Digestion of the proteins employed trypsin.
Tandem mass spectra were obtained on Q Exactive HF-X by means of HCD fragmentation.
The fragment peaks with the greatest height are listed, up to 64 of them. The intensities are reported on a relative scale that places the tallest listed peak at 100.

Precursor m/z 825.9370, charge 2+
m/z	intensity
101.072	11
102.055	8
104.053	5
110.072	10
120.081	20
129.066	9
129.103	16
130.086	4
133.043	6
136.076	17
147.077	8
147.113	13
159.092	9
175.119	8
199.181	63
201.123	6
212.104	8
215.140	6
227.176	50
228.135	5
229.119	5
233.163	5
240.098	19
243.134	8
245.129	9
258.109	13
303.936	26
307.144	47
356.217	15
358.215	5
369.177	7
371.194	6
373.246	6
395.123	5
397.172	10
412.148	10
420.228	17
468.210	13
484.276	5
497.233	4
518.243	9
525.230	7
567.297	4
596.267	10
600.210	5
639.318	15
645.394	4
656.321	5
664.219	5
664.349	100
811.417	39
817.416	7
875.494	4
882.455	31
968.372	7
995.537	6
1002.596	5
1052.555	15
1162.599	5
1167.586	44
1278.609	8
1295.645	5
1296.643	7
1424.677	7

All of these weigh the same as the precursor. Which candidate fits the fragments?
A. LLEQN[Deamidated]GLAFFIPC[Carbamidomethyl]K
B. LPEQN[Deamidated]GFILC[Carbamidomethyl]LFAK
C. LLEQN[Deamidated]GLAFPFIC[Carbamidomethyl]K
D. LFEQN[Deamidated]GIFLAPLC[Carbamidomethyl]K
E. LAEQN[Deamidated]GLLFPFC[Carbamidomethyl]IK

Answer: C (LLEQN[Deamidated]GLAFPFIC[Carbamidomethyl]K). Ion types: b and y; matched: 14 for A, 1 for B, 16 for C, 4 for D and 5 for E.

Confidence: 99%
Peak assignments:
y1 +K	147.113
y2 +C[Carbamidomethyl]	307.144
y3 +I	420.228
y4 +F	567.297
y5 +P	664.349
y6 +F	811.417
y7 +A	882.455
y8 +L	995.537
y9 +G	1052.555
y10 +N[Deamidated]	1167.586
y11 +Q	1295.645
y12 +E	1424.677
b2 +LL	227.176
b3 +E	356.217
b4 +Q	484.276
b6 +N[Deamidated]G	656.321
y1-18	129.103
y1-17	130.086
y11-17	1278.609
a2	199.181
precursor-17(2+)	817.416
internal-LE-28	215.140
internal-EQ-18	240.098
internal-LE	243.134
internal-FP	245.129
internal-EQ	258.109
internal-PFI	358.215
internal-LEQ	371.194
internal-PFIC[Carbamidomethyl]	518.243
imm(Q)	101.072
imm(E)	102.055
imm(F)	120.081
imm(C(cam))	133.043
y11+i	1296.643